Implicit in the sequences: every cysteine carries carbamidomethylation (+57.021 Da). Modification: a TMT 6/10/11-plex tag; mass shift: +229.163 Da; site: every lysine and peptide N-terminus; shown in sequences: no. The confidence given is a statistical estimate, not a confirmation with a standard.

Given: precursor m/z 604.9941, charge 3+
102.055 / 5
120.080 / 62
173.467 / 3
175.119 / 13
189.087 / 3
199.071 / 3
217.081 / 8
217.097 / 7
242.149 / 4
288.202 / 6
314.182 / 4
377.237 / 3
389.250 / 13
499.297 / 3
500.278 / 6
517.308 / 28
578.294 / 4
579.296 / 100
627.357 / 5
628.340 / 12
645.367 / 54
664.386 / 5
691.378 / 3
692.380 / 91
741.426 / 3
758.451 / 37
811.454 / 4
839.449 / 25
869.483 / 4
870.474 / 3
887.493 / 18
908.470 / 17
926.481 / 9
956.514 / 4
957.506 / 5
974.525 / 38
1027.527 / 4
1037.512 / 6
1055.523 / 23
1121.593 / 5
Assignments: 175.119 -> y1, 288.202 -> y2, 389.250 -> y3, 517.308 -> y4, 645.367 -> y5, 758.451 -> y6, 887.493 -> y7, 974.525 -> y8, 1121.593 -> y9, 377.237 -> b1, 579.296 -> b3, 692.380 -> b4, 839.449 -> b5, 926.481 -> b6, 1055.523 -> b7, 499.297 -> y4-H2O, 500.278 -> y4-NH3, 627.357 -> y5-H2O, 628.340 -> y5-NH3, 314.182 -> y5-H2O++, 741.426 -> y6-NH3, 869.483 -> y7-H2O, 870.474 -> y7-NH3, 956.514 -> y8-H2O, 957.506 -> y8-NH3, 908.470 -> b6-H2O, 1037.512 -> b7-H2O, 664.386 -> a4, 811.454 -> a5, 1027.527 -> a7, 189.087 -> SE-CO internal, 199.071 -> SE-H2O internal, 217.081 -> SE internal, 242.149 -> LQ internal, 102.055 -> Imm-E, 120.080 -> Imm-F
Suggested sequence: FSDIFSELQQTLR 99%
Modifications: only the fixed ones
Elemental formula: C79[13C]4H130N19[15N]O25
Precursor mass error: -0.9 ppm
Matched intensity: 97%
Cleavages seen: 11 of 12
Protein: Phospho-2-dehydro-3-deoxyheptonate aldolase (CTHT_0058840, G0SCY7)
Protein positions: 385-397
Taxon: Chaetomium thermophilum

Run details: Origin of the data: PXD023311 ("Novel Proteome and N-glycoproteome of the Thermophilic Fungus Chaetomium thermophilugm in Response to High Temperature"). Sampled organism(s): Thermochaetoides thermophila. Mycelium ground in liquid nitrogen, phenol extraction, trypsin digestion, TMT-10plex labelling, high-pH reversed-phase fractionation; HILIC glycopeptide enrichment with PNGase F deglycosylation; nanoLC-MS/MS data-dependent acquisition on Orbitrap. Sample details: strain: CGMCC 3.17990; material: mycelium; medium: CCM medium; time: 3 days growth; temperature: 30, 50 and 55 °C mixed in one TMT set; fraction: 17. The enzyme used for digestion was trypsin. The instrument in this experiment was Q Exactive Plus; ions were fragmented by HCD.